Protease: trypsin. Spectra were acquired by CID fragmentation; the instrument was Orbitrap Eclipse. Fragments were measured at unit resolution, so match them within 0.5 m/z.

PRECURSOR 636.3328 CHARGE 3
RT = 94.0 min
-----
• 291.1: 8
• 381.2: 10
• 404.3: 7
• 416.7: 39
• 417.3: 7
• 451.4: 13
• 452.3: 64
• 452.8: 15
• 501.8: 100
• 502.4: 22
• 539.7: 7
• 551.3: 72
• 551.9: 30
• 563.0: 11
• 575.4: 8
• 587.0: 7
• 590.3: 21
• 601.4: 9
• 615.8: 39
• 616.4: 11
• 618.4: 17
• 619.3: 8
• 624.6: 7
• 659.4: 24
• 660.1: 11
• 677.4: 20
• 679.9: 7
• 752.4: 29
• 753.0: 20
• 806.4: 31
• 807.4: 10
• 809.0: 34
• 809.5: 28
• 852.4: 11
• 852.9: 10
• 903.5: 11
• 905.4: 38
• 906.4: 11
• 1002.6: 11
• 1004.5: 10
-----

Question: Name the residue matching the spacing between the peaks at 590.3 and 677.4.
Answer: The distance between the peaks is 87.1, which fits the residue mass of serine (S), 87.0.

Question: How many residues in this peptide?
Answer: 16 amino acid residues.

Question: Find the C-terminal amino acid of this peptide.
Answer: The residue is alanine (A).

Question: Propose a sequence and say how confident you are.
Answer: (tmtpro)-AQAWAAVVESDALSNA, very high, 99%

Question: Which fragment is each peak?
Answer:
ion	m/z
y3	291.1
y4	404.3
y6	590.3
y7	677.4
y8	806.4
y9	905.4
y10	1004.5
b3	575.4
b4^2	381.2
b6	903.5
b6^2	452.3
b7	1002.6
b7^2	501.8
b8^2	551.3
b9^2	615.8
b12^2	752.4
b13^2	809.0
b14^2	852.4
b10^2 or y7-H2O	659.4
y8+i	807.4
y9+i	906.4